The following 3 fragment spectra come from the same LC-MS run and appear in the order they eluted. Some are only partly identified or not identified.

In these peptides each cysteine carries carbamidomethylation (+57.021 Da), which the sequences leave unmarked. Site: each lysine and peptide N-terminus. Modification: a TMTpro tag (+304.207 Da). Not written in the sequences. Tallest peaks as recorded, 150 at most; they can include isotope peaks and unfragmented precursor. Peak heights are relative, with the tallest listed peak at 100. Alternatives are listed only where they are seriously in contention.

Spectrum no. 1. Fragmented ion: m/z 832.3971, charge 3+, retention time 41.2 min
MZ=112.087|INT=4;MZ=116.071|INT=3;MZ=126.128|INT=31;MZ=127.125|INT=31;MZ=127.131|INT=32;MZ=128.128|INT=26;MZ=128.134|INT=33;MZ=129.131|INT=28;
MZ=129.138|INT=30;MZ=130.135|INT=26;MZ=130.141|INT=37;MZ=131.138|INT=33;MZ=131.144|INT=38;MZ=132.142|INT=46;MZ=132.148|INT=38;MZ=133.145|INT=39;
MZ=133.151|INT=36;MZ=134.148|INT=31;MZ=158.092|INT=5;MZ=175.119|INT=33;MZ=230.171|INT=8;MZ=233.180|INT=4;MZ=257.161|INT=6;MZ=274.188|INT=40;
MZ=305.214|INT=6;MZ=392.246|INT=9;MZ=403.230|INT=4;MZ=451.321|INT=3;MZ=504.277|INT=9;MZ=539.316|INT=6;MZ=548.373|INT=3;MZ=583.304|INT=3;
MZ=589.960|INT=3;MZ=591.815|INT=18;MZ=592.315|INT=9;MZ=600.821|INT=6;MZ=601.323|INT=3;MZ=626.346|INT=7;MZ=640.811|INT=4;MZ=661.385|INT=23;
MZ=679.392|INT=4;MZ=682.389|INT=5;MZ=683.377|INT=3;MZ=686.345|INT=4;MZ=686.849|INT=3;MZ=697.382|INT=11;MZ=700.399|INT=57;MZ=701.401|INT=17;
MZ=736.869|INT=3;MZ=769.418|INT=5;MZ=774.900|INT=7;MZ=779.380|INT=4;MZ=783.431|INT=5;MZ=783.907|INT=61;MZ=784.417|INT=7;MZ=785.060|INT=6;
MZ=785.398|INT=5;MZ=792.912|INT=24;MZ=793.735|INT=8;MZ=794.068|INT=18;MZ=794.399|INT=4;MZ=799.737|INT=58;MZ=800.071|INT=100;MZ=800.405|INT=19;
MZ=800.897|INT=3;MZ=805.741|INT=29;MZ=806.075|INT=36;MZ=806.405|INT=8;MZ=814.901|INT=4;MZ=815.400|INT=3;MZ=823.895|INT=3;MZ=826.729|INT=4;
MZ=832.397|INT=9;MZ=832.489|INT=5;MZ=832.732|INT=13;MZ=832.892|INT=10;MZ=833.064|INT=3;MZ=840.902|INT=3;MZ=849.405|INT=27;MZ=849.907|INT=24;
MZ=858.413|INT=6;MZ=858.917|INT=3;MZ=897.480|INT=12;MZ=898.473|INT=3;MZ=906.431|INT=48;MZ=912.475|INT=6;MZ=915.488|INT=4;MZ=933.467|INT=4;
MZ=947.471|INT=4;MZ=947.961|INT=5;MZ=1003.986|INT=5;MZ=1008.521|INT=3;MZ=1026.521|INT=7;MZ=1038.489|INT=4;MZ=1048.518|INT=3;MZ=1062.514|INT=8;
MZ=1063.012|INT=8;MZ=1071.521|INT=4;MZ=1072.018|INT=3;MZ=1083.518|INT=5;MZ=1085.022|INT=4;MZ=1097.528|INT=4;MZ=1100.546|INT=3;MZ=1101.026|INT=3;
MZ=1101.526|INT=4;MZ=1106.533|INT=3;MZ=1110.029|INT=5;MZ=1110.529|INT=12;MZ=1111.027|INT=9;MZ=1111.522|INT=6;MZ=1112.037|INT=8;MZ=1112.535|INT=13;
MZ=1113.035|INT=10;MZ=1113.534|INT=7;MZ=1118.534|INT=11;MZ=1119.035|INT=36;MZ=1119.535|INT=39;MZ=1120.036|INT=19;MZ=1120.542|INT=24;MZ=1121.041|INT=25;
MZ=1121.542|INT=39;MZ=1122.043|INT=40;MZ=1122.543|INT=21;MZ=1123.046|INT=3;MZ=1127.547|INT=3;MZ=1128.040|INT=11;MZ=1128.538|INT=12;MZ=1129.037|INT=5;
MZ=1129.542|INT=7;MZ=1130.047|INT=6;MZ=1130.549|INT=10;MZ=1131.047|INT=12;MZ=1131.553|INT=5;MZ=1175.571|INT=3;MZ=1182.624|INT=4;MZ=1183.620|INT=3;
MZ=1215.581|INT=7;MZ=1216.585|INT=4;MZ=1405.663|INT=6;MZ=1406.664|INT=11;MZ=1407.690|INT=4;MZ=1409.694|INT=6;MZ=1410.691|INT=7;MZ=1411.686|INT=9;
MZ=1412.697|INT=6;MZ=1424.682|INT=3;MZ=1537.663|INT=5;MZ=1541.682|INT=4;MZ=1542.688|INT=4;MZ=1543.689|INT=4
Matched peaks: 112.087 immonium R-NH3 | 126.128 tag reporter | 127.125 tag reporter | 127.131 tag reporter | 128.128 tag reporter | 128.134 tag reporter | 129.131 tag reporter | 129.138 tag reporter | 130.135 tag reporter | 130.141 tag reporter | 131.138 tag reporter | 131.144 tag reporter | 132.142 tag reporter | 132.148 tag reporter | 133.145 tag reporter | 133.151 tag reporter | 134.148 tag reporter | 158.092 y1-NH3 | 175.119 y1 | 257.161 y2-NH3 | 274.188 y2 | 305.214 tag ion | 392.246 b1 | 403.230 y3 | 504.277 y4 | 539.316 b2 | 591.815 y11-H3PO4++ | 592.315 y11-H3PO4++ isotope | 626.346 b3 | 682.389 y6-H2O | 683.377 y6-NH3 | 686.345 b10++ | 686.849 b10++ isotope | 697.382 b4 | 700.399 y6 | 701.401 y6 isotope | 769.418 y7-H3PO4 | 779.380 b12++ | 799.737 precursor-H3PO4+++ | 800.071 precursor-H3PO4+++ isotope | 800.405 precursor-H3PO4+++ 2nd isotope | 814.901 b13++ | 815.400 b13++ isotope | 832.397 precursor+++ | 832.732 precursor+++ isotope | 833.064 precursor+++ 2nd isotope | 849.405 b14-H3PO4++ | 849.907 b14-H3PO4++ isotope | 897.480 y9-H3PO4 | 912.475 b6 | 947.471 b16-H3PO4++ | 1026.521 y10-H3PO4 | 1062.514 b18-H3PO4++ | 1063.012 b18-H3PO4++ isotope | 1100.546 b8 | 1182.624 y11-H3PO4 | 1183.620 y11-H3PO4 isotope | 1215.581 b9 | 1216.585 b9 isotope
Interpretation: SFSASQSTDREGAS(ph)PVTEVR
Assignment confidence: 0.99
Alternatives: none in contention
Molecular formula: C94[13C]7H165N28[15N]2O41P; Intensity explained: 55%; From protein: Zinc finger and BTB domain-containing protein 21 (ZBTB21, Q9ULJ3); Residues: 409-428

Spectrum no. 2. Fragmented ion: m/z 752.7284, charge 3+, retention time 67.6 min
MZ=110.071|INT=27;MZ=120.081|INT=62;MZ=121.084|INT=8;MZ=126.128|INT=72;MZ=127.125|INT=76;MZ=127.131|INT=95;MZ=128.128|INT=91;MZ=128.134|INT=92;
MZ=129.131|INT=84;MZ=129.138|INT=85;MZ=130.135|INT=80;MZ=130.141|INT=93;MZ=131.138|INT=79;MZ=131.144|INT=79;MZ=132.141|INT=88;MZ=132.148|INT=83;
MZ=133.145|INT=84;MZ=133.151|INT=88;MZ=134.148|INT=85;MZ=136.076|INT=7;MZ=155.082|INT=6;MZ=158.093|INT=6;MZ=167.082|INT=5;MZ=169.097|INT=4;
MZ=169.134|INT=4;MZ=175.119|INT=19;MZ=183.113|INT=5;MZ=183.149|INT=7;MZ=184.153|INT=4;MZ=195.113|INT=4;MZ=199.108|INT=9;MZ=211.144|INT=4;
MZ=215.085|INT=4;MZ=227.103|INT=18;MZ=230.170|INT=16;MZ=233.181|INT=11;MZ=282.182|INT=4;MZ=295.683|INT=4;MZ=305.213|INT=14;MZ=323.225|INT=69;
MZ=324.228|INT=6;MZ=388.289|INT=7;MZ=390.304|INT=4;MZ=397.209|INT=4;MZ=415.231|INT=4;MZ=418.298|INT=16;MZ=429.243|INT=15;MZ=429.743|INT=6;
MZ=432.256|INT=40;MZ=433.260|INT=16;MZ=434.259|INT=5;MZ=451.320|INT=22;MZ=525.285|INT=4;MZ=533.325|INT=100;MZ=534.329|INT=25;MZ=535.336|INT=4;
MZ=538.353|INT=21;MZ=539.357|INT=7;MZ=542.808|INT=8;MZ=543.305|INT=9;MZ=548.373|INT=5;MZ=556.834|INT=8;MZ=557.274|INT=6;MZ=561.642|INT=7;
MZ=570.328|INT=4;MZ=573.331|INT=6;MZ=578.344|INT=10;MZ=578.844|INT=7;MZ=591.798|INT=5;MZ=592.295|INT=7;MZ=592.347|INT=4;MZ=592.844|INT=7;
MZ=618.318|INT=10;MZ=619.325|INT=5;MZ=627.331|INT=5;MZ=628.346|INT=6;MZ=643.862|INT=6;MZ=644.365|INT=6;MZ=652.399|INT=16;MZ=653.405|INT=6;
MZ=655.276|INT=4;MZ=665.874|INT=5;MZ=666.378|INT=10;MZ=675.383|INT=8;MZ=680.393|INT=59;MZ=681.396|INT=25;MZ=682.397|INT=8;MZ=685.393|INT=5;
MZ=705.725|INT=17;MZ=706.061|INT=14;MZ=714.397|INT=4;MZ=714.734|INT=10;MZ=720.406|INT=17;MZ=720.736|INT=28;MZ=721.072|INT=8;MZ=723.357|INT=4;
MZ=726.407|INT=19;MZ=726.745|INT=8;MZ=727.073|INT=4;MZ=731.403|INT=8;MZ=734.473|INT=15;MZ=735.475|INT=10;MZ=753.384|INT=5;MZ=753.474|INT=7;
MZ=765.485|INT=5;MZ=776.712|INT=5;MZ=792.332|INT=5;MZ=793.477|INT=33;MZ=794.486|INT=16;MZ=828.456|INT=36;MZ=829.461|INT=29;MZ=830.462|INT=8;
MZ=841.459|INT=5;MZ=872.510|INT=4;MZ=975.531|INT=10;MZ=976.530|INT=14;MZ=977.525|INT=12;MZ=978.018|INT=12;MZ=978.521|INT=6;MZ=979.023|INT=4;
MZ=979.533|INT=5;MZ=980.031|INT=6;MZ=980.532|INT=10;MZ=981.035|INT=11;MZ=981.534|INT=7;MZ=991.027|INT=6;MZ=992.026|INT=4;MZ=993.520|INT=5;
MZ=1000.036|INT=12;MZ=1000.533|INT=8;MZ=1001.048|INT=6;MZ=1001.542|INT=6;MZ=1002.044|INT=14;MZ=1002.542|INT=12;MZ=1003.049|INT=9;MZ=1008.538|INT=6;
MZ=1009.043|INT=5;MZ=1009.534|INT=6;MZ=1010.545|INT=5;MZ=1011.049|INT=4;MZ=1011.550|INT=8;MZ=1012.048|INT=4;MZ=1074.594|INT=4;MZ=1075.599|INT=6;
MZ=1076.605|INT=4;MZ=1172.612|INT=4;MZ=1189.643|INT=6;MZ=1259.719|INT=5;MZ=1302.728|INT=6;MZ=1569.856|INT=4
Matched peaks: 120.081 immonium F | 121.084 immonium F isotope | 126.128 tag reporter | 127.125 tag reporter | 127.131 tag reporter | 128.128 tag reporter | 128.134 tag reporter | 129.131 tag reporter | 129.138 tag reporter | 130.135 tag reporter | 130.141 tag reporter | 131.138 tag reporter | 131.144 tag reporter | 132.141 tag reporter | 132.148 tag reporter | 133.145 tag reporter | 133.151 tag reporter | 134.148 tag reporter | 158.093 y1-NH3 | 175.119 y1 | 282.182 internal PLA | 295.683 b2++ | 305.213 tag ion | 397.209 internal PLAD | 415.231 y4-NH3 | 429.243 b5-H3PO4++ | 429.743 b5-H3PO4++ isotope | 432.256 y4 | 433.260 y4 isotope | 434.259 y4 2nd isotope | 542.808 b7-H3PO4++ | 543.305 b7-H3PO4++ isotope | 573.331 b2-NH3 | 591.798 b7++ | 592.295 b7++ isotope | 592.347 b8-H3PO4++ | 618.318 y6 | 619.325 y6 isotope | 665.874 b9-H3PO4++ | 714.397 b10-H3PO4++ | 731.403 y7 | 828.456 y8 | 829.461 y8 isotope | 830.462 y8 2nd isotope | 975.531 y9 | 1074.594 y10
Interpretation: ERPTS(ph)LNVFPLADGTVR
Assignment confidence: 0.70
Alternatives: ERPT(ph)SLNVFPLADGTVR [0.25]
From protein: C-Jun-amino-terminal kinase-interacting protein 3 (MAPK8IP3, Q9UPT6); Residues: 203-219

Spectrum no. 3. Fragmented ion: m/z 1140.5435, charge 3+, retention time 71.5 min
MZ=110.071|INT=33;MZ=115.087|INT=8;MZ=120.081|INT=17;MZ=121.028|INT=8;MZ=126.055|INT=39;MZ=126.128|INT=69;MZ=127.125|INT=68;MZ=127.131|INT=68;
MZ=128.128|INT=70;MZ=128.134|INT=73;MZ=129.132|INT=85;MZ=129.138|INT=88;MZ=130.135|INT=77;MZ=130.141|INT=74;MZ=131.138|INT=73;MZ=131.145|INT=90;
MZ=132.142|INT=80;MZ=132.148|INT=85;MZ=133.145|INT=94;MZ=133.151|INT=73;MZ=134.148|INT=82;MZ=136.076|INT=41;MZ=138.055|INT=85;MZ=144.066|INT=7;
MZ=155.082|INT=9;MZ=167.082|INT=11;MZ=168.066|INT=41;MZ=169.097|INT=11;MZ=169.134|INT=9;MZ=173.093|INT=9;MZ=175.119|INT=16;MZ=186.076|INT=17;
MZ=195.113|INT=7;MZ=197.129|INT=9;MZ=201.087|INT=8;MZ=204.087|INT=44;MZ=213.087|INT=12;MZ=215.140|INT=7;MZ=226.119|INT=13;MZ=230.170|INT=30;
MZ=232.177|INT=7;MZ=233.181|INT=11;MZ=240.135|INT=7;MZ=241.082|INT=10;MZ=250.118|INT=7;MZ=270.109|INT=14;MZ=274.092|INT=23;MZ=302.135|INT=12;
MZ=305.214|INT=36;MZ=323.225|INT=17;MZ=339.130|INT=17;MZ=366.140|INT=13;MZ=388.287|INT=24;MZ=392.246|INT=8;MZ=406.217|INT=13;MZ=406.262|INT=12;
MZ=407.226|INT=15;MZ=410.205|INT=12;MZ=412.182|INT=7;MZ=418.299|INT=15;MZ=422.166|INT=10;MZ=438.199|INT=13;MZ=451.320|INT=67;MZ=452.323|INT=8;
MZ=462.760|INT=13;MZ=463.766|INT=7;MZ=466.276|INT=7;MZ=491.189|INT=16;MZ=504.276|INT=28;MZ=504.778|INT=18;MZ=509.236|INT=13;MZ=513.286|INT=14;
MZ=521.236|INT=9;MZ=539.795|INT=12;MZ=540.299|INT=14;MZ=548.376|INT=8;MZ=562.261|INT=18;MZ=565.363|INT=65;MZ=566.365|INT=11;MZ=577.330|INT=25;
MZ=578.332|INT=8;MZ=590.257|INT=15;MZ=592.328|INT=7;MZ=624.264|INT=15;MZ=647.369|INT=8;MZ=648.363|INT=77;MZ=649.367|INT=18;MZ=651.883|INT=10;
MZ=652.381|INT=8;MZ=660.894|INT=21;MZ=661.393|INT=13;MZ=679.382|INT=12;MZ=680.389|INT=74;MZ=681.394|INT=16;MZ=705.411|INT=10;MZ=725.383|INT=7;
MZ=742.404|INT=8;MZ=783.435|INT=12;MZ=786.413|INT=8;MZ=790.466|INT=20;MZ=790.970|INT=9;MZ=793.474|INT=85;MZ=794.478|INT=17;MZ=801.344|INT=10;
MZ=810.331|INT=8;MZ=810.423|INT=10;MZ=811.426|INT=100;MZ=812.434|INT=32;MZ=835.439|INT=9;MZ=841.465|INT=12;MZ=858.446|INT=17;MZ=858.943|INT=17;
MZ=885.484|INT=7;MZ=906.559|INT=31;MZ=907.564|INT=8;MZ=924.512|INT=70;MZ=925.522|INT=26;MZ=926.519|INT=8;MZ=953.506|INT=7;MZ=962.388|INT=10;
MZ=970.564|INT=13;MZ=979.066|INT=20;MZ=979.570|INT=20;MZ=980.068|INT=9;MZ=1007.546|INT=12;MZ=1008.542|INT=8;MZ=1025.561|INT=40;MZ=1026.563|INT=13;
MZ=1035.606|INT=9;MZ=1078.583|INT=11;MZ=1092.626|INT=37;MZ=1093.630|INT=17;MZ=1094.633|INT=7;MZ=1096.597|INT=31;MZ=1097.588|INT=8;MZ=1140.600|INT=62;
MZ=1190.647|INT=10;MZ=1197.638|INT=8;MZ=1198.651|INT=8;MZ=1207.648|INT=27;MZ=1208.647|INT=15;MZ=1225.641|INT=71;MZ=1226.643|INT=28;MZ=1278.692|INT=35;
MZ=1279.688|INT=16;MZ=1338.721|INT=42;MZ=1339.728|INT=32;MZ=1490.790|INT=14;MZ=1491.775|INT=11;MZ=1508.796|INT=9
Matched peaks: 126.128 tag reporter | 127.125 tag reporter | 127.131 tag reporter | 128.128 tag reporter | 128.134 tag reporter | 129.132 tag reporter | 129.138 tag reporter | 130.135 tag reporter | 130.141 tag reporter | 131.138 tag reporter | 131.145 tag reporter | 132.142 tag reporter | 132.148 tag reporter | 133.145 tag reporter | 133.151 tag reporter | 134.148 tag reporter | 136.076 immonium Y | 155.082 internal TA-H2O | 173.093 internal TA | 197.129 internal LT-H2O | 201.087 internal AE | 213.087 internal PD | 215.140 internal LT | 270.109 internal PDG | 302.135 internal TAE | 305.214 tag ion | 406.262 b1 | 451.320 y1 | 452.323 y1 isotope | 565.363 y2 | 566.365 y2 isotope | 577.330 b3 | 578.332 b3 isotope | 648.363 b4 | 649.367 b4 isotope | 680.389 y3 | 681.394 y3 isotope | 783.435 a5 | 793.474 y4 | 794.478 y4 isotope | 811.426 b5 | 812.434 b5 isotope | 858.446 y14-H3PO4++ | 858.943 y14-H3PO4++ isotope | 906.559 y5 | 907.564 y5 isotope | 924.512 b6 | 925.522 b6 isotope | 926.519 b6 2nd isotope | 1007.546 b7-H2O | 1008.542 b7-H2O isotope | 1025.561 b7 | 1026.563 b7 isotope | 1035.606 y6 | 1078.583 b8-H2O | 1092.626 y7 | 1093.630 y7 isotope | 1094.633 y7 2nd isotope | 1096.597 b8 | 1197.638 a9 | 1198.651 a9 isotope | 1207.648 y8 | 1208.647 y8 isotope | 1225.641 b9 | 1226.643 b9 isotope | 1278.692 y9 | 1279.688 y9 isotope | 1338.721 b10 | 1339.728 b10 isotope | 1508.796 b12-H3PO4
Interpretation: TGNAYLTAELST(ph)PDGS(ph)VADGEILDNK
Assignment confidence: 0.80
Alternatives: TGNAYLTAELS(ph)TPDGS(ph)VADGEILDNK [0.15]
From protein: Tripartite motif-containing protein 2 (TRIM2, Q9C040); Residues: 360-385

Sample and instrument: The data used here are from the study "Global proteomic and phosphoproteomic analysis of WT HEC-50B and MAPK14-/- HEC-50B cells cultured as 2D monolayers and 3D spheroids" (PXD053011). The sample is from Homo sapiens. Experimental condition: strain: HEC-50B; material: cells; time: 12 days culture; extract: phosphopeptides (Fe-NTA enrichment); mixed conditions: wild type and MAPK14 knockout, 2D monolayer and 3D spheroid; fraction: 2. The proteins had been digested by trypsin. MS2 spectra: HCD, acquired on Orbitrap Exploris 480.